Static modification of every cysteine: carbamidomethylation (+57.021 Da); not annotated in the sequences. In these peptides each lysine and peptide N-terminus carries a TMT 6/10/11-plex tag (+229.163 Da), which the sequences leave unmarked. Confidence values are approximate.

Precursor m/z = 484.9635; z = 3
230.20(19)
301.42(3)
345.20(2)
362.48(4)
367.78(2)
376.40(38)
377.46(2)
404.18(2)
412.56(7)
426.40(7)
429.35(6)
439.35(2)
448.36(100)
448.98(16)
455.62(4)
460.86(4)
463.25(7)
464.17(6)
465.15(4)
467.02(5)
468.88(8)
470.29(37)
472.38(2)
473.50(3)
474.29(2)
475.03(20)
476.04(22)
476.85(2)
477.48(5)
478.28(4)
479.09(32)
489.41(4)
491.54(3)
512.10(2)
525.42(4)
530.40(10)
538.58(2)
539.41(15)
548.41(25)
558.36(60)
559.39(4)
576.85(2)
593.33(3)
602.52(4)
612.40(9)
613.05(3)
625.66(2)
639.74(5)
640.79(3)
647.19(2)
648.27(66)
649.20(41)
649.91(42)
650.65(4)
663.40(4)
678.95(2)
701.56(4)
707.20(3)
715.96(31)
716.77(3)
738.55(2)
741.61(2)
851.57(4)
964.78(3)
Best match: unidentified
Measured neutral mass: 1451.869 Da

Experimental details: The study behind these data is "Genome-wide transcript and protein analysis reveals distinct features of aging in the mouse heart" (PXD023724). The sample originates from Mus musculus. Whole hearts lysed in SDS buffer, reduced/alkylated, methanol/chloroform precipitated, Lys-C/trypsin digested, TMT 10-plex labelled, basic reversed-phase fractionated into 24 fractions, LC-MS/MS on Orbitrap Fusion. The sample was digested using trypsin. The measurements used Orbitrap Fusion as the mass spectrometer and CID for fragmentation. Low-resolution MS/MS; allow 0.5 m/z on fragment masses.